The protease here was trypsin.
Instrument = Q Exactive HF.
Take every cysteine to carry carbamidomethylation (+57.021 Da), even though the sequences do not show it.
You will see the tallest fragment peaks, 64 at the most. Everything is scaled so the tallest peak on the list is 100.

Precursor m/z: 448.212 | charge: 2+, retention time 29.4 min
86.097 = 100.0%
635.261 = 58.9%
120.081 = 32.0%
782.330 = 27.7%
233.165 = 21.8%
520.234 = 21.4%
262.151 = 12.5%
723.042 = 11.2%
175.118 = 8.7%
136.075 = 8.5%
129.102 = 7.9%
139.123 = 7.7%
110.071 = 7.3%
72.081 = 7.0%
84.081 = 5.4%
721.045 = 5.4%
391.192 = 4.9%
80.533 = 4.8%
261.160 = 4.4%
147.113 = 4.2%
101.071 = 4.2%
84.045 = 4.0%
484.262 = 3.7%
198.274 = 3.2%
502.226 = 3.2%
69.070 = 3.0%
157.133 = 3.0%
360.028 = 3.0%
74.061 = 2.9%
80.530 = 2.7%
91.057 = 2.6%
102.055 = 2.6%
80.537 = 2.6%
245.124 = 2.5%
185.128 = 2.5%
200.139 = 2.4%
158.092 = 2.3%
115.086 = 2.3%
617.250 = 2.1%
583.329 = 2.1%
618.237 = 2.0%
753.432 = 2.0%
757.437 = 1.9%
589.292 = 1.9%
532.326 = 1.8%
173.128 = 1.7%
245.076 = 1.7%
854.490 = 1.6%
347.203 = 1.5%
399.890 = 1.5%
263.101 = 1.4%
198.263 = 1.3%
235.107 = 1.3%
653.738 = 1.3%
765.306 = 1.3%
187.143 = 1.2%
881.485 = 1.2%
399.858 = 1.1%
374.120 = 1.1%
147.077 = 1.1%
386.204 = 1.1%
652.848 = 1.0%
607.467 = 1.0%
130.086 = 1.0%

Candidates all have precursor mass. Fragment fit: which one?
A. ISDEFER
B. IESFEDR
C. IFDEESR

Which one? C, IFDEESR. Match counts for b and y ions: 2 for A, 2 for B and 7 for C.

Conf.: high, 99%
Ion assignments: 84.045 = immonium E-H2O, 86.097 = immonium L/I, 102.055 = immonium E, 120.081 = immonium F, 158.092 = y1-NH3, 175.118 = y1, 233.165 = a2, 235.107 = int FD-CO, 245.076 = int DE, 245.124 = y2-NH3, 261.160 = b2, 262.151 = y2, 263.101 = int FD, 374.120 = int DEE, 391.192 = y3, 502.226 = y4-H2O, 520.234 = y4, 617.250 = y5-H2O, 618.237 = y5-NH3, 635.261 = y5, 765.306 = y6-NH3, 782.330 = y6